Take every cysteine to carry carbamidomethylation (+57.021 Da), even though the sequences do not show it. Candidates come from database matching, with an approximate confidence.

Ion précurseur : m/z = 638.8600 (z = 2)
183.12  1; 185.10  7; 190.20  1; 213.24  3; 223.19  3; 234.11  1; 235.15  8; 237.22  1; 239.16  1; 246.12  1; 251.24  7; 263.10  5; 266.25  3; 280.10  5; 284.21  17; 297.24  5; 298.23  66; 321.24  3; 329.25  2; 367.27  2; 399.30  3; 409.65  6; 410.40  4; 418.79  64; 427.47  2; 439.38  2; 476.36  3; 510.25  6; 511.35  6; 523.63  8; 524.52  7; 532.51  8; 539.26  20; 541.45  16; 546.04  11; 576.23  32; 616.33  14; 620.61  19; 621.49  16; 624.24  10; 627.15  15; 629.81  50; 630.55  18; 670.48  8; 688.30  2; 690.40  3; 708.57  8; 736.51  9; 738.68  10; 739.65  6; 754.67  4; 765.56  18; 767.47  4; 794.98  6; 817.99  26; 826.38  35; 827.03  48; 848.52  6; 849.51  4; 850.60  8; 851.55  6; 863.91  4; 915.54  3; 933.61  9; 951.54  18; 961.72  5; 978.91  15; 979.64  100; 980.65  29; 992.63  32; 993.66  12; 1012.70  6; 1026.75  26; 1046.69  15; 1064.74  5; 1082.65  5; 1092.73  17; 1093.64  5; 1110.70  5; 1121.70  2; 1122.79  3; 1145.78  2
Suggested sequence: LVIDR(+10)ENEIR(+10)
Est. probability: 0.99
Competing matches: none in contention
Elemental formula: C41[13C]12H93N9[15N]8O18
Calculated mass: 1275.7050 Da
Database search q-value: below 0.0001
Residues the ladder does not order: L1-V2
Ion assignments: [(213.24, "b2"), (298.23, "y2"), (418.79, "y6(2+)"), (427.47, "y3"), (476.36, "y7(2+)"), (541.45, "y4"), (629.81, "parent-H2O(2+)"), (670.48, "y5"), (708.57, "a6"), (736.51, "b6"), (850.60, "b7"), (933.61, "y7-H2O"), (951.54, "y7"), (961.72, "b8-H2O"), (979.64, "b8"), (980.65, "b8 13C"), (1046.69, "y8-H2O"), (1092.73, "b9"), (1093.64, "b9 13C"), (1145.78, "y9-H2O")]

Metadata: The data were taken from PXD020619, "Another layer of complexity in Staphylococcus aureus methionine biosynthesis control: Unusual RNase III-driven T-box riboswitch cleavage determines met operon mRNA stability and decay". This sample is of Staphylococcus aureus subsp. aureus str. Newman origin. Sample conditions: strain: Newman; material: cells; medium: chemically defined medium without methionine; treatment: methionine addition after methionine deprivation; dose: 10 mM methionine. Proteins were cut into peptides with trypsin. MS2 resolution: low (0.5 m/z tolerance).